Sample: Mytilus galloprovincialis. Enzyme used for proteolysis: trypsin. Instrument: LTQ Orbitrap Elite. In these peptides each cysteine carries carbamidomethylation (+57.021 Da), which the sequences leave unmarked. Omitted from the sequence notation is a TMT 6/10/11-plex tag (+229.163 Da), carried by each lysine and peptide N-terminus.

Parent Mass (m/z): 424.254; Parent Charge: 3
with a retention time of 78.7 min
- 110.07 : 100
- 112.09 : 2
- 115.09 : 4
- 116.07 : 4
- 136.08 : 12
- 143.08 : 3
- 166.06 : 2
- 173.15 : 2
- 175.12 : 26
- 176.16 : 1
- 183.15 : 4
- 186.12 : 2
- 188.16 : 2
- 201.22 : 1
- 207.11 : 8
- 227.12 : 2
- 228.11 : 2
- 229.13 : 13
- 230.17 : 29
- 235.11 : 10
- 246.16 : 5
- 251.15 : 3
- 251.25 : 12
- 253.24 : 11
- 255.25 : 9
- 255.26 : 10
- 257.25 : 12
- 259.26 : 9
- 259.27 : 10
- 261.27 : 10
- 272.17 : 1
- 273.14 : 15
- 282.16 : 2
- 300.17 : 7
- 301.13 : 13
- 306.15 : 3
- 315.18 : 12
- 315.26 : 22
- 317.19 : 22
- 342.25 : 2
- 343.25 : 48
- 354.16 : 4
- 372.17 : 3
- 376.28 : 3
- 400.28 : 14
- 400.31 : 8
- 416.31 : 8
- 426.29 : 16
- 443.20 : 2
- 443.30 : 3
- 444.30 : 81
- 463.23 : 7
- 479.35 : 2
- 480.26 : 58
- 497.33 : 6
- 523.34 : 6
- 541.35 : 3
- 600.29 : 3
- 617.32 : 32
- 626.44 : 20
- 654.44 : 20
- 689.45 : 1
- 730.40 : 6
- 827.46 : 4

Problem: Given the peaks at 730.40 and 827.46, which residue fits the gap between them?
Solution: Gap of 97.06 observed, consistent with residue mass 97.05 for proline (P).

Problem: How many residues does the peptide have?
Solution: Peptide length = 9 residues.

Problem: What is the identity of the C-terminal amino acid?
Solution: R = arginine.

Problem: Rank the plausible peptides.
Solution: ITPLHYAAR
ID confidence: high
Competing matches: none

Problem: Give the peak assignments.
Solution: 175.12 [y1]; 246.16 [y2]; 317.19 [y3]; 480.26 [y4]; 617.32 [y5]; 730.40 [y6]; 827.46 [y7]; 343.25 [b1]; 444.30 [b2]; 541.35 [b3]; 654.44 [b4]; 229.13 [y2-NH3]; 300.17 [y3-NH3]; 463.23 [y4-NH3]; 600.29 [y5-NH3]; 426.29 [b2-H2O]; 523.34 [b3-H2O]; 315.26 [a1]; 416.31 [a2]; 626.44 [a4]; 115.09 [AA-CO internal]; 143.08 [AA internal]; 207.11 [YA-CO internal]; 235.11 [YA internal]; 251.15 [LH internal]; 273.14 [HY-CO internal]; 301.13 [HY internal]; 306.15 [YAA internal]; 372.17 [HYA internal]; 443.20 [HYAA internal]; 110.07 [immonium H]; 112.09 [immonium R-NH3]; 136.08 [immonium Y]; 230.17 [whole tag]

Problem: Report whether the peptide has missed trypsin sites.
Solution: No, none.

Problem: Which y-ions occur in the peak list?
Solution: y1, y2, y3, y4, y5, y6 and y7.

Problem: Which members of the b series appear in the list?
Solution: b1, b2, b3 and b4.

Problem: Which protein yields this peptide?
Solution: Ion transport domain-containing protein (MGAL_10B009015, A0A8B6GIP7), residues 170 to 178.